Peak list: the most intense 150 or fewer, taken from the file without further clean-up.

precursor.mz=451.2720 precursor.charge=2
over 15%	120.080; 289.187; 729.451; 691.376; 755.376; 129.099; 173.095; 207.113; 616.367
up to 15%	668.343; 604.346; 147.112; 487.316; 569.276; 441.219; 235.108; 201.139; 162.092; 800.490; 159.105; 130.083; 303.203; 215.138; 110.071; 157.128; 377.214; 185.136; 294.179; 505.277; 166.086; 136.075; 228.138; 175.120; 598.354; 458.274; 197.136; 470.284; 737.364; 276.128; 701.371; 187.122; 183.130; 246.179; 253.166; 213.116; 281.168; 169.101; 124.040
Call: TALEIAGVK, almost certain
Monoisotopic mass: 900.5280 Da | Precursor mass error: +1.6 ppm | Matched intensity: 22% | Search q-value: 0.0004 | Neutral mass: 900.529 Da | Residues whose order the peaks leave open: I5-A6
Ions assigned: 147.112 (y1); 173.095 (b2); 246.179 (y2); 303.203 (y3); 487.316 (y5); 598.354 (y6-H2O); 616.367 (y6); 729.451 (y7); 800.490 (y8)
Likely co-fragmented peptide: FSVQM[Oxidation]FK (2+, m/z 451.73): 235.108 (b2); 294.179 (y2); 441.219 (y3); 569.276 (y4); 668.343 (y5); 755.376 (y6)

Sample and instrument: The peptides result from digestion with trypsin.